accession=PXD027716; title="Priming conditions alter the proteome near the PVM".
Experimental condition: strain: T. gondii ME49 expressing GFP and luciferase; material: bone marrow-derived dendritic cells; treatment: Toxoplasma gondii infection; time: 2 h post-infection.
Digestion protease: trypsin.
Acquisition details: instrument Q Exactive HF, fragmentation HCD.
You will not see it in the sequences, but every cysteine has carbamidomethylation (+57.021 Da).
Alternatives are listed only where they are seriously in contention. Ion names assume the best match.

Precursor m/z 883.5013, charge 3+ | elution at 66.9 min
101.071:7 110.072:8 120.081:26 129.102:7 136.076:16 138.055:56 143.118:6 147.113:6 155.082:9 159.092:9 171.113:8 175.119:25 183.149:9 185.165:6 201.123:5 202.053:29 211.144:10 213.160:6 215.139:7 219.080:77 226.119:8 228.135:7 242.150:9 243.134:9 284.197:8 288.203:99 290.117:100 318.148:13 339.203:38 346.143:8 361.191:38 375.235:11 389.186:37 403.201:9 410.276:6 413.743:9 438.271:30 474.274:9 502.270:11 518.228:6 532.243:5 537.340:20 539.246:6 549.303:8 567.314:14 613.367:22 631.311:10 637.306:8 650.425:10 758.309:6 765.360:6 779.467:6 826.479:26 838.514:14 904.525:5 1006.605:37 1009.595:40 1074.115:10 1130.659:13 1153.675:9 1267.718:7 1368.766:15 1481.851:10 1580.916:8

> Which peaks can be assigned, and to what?
b3 (290.117), y2 (288.203), b2 (219.080), y18^2 (1009.595), a4 (361.191), int PLQ (339.203), b4 (389.186), y9 (1006.605), b5-64 (438.271), immonium F (120.081), y1 (175.119), y5 (613.367), int PLQVV (537.340), y12 (1368.766), b6-64 (567.314), y7 (838.514), y20^2 (1130.659), int M(ox)AV (318.148), b5 (502.270), b6 (631.311), y19^2 (1074.115), y13 (1481.851), int PL (211.144), int PLQVVI (650.425), a5 (474.274), b2-64 (155.082), int LQ (242.150), int LE (243.134), int PL-28 (183.149), y10 (1153.675), y14 (1580.916), int AV (171.113), int AVL (284.197), b3-64 (226.119), immonium Q (101.071), y11 (1267.718), int QV (228.135), int IT (215.139), int VL-28 (185.165), int AV-28 (143.118), int VL (213.160), y16^2 (904.525)

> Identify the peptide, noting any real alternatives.
AM(ox)AVLEPLQVVITNFPAPKPLDIR [secure, 99%]